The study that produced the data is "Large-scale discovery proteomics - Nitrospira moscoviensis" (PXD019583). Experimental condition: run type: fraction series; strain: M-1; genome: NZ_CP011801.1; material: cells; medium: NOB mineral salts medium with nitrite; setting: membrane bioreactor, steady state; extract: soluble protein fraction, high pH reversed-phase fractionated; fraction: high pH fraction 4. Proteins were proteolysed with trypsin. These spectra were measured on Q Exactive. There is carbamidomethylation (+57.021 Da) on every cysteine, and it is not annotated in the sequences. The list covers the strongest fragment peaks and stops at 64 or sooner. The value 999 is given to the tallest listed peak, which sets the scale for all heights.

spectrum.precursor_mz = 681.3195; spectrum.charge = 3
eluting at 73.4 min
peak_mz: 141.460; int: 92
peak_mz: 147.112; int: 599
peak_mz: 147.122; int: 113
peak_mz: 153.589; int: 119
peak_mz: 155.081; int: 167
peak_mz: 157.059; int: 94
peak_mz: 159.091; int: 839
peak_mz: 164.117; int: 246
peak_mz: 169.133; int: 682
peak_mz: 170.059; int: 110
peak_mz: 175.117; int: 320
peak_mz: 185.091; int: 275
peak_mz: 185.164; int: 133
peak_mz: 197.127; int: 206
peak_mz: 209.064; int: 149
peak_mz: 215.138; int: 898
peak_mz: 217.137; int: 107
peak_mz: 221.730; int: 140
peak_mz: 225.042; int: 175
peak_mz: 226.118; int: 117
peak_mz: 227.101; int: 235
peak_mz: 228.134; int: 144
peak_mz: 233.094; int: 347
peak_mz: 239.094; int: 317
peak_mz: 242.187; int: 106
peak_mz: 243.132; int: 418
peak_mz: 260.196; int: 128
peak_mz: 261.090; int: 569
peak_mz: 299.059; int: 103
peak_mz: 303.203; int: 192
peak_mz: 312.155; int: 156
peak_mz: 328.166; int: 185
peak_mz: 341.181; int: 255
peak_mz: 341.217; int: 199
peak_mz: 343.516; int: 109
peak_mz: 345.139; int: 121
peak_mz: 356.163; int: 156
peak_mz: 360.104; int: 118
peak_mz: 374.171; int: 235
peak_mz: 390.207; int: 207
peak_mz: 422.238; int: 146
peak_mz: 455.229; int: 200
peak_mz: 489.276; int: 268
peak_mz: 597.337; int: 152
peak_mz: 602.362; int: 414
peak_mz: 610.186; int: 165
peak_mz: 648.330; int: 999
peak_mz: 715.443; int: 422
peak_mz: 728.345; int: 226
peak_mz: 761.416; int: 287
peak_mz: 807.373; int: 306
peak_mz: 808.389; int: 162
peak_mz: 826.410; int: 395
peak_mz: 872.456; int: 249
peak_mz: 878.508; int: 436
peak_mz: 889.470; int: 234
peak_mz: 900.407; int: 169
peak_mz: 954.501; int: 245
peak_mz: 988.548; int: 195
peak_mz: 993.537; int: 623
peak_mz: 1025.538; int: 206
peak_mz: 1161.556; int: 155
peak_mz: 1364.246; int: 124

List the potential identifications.
- IEWGTDDEAAKGGDFFGVK (confident, 99%)

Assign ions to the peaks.
147.112 y1
159.091 imm. W
215.138 a2
243.132 b2
303.203 y3
360.104 internal-DDE
597.337 y5
728.345 y14²⁺
807.373 y16²⁺
808.389 y8-H2O
826.410 y8
900.407 y17²⁺
954.501 y9
1025.538 y10

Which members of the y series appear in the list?
y1, y3, y5, y8, y9, y10, y14, y16 and y17.

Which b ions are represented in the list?
b2.